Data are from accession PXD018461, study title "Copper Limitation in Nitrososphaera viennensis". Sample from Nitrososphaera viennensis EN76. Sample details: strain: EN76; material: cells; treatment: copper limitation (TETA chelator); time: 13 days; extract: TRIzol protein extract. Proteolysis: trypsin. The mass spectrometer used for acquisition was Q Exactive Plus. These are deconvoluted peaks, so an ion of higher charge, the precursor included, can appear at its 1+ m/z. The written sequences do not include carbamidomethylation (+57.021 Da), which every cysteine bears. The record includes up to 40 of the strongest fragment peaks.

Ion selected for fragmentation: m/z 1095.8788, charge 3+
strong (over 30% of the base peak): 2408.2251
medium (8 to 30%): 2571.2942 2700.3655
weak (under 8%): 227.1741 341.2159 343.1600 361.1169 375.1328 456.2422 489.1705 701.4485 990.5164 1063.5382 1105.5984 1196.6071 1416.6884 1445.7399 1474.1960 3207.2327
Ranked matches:
#1 ILNDMQYPSVYEQNKDLEAFADRVLGTR | 0.90
Modifications: none
Backbone bonds with an ion: 7 of 27
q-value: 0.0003
From protein: PBP domain-containing protein (NVIE_024530, A0A060HUD8)
Residues: 384-411
Order taken from the database: M5-Q6, P8-E18, A19-D22, R23-R28
Annotation:
227.1741  b2
341.2159  b3
343.1600  internal LND
361.1169  internal NDM
375.1328  internal DMQ
456.2422  b4
489.1705  internal NDMQ
701.4485  y6
1105.5984  y10
1445.7399  y13-NH3
2408.2251  y21
2571.2942  y22